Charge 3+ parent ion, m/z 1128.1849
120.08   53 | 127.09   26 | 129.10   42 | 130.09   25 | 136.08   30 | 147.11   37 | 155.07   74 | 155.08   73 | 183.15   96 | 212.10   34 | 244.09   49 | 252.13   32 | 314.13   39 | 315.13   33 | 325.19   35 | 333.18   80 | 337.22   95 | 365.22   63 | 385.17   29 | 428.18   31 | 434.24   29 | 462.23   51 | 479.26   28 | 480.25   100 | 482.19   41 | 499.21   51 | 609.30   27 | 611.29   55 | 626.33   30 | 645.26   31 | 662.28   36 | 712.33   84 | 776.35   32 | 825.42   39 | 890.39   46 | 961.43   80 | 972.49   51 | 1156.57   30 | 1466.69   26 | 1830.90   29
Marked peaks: 147.11 is y1 +K; 333.18 is y3 +GE; 480.25 is y4 +F; 611.29 is y5 +M; 712.33 is y6 +T; 825.42 is y7 +L; 972.49 is y8 +F; 212.10 is b2 +NP; 428.18 is b4 +TD; 499.21 is b5 +A; 662.28 is b6 +Y; 890.39 is b8 +LD; 961.43 is b9 +A; 129.10 is y1-H2O; 130.09 is y1-NH3; 462.23 is y4-H2O; 1156.57 is y10-CH4SO; 482.19 is b5-NH3; 127.09 is int(PG-CO); 155.08 is int(PG); 244.09 is int(NE); 252.13 is int(PGP); 314.13 is int(PTD); 315.13 is int(NEA); 325.19 is int(PIN); 365.22 is int(PGPI); 385.17 is int(PTDA); 479.26 is int(PGPIN); 626.33 is int(PGPINF); 120.08 is immonium F; 136.08 is immonium Y
Peptide call: NPTDAYLDAMMNEAPGPINFTM[Oxidation]FLTMFGEK (about even); alternatively NPTDAYLDAMM[Oxidation]NEAPGPINFTMFLTMFGEK (less likely); alternatively NPTDAYLDAM[Oxidation]MNEAPGPINFTMFLTMFGEK (less likely)
Positional isomers that this scan does not fully resolve.
Source protein: Myosin regulatory light chain 12B (MYL12B, O14950)
Protein positions: 64-93
Observed mass: 3381.533 Da

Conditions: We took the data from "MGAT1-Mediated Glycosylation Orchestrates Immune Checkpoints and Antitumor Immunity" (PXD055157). Sample species: Homo sapiens. Experimental condition: strain: MDA-MB-468; material: cell lysate; extract: anti-Flag immunopurification, on-bead digest. Peptides were produced with trypsin as the protease. Instrument used: Q Exactive Plus. Fragmentation used: HCD.